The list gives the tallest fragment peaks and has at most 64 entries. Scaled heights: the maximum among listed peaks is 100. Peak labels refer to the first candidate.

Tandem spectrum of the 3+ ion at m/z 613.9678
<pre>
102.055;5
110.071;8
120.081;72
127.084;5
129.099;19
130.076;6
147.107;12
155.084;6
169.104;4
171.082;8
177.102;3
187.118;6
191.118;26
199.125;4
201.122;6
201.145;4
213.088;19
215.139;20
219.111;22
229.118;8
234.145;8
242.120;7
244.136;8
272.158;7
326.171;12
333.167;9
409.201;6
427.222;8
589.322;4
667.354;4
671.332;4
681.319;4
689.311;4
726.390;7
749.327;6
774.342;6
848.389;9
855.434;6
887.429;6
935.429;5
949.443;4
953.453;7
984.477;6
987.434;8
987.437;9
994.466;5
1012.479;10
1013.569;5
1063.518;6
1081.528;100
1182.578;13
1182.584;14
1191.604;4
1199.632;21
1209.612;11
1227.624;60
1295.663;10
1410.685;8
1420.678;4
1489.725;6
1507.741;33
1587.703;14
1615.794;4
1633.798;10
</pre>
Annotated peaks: 102.055 imm. E, 110.071 imm. H, 120.081 imm. F, 191.118 a2, 201.122 DL-CO internal, 213.088 PD internal, 215.139 LT internal, 219.111 b2, 229.118 DL internal, 234.145 y2, 326.171 PDL internal, 427.222 PDLT internal, 726.390 y6, 749.327 PEEHQQ internal, 855.434 y7, 984.477 y8, 1063.518 y9-H2O, 1081.528 y9, 1182.578 y10, 1295.663 y11, 1410.685 y12, 1489.725 y13-H2O, 1507.741 y13
Sequence: FANPDLTPEEHQQVSK
Estimated probability: 99%
Also possible: nothing close
Molecular formula: C80H122N22O28
Precursor error: +0.9 ppm
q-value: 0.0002

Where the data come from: Digestion: trypsin.